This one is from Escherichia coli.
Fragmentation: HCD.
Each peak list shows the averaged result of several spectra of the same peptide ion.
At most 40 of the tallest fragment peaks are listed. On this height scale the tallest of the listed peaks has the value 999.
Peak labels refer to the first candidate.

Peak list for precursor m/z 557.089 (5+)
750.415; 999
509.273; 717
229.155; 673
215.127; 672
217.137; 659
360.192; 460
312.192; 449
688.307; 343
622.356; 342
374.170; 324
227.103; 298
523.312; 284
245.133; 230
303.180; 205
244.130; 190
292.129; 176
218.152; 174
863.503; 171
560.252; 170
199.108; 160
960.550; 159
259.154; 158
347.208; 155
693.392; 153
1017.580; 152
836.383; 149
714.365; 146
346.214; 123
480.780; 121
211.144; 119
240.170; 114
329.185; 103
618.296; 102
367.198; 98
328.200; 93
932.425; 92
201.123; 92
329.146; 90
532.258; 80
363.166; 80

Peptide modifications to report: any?
No reportable modification.

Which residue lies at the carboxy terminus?
Lysine (K).

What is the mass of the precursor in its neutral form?
Neutral mass: 2780.409 Da; formula: (m/z − 1.00728) × 5.

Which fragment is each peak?
y2: 218.152
y3: 346.214
y4: 509.273
y5: 622.356
y6: 693.392
y6 2+: 347.208
y7: 750.415
y8: 863.503
y9: 960.550
y9 2+: 480.780
y10: 1017.580
b2: 245.133
b5: 618.296
b7: 932.425
y2-NH3: 201.123
y3-H2O: 328.200
y3-NH3: 329.185
y7-NH3 2+: 367.198
a2: 217.137
internal-PT: 199.108
internal-PI: 211.144
internal-PE: 227.103
internal-YQ: 292.129
internal-YQA: 363.166
internal-PEF: 374.170
internal-PEFW: 560.252
internal-PEFWQ: 688.307

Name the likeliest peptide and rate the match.
LMPEFWQFPTVSMGLGPIGAIYQAK
Conf.: near certain, 99%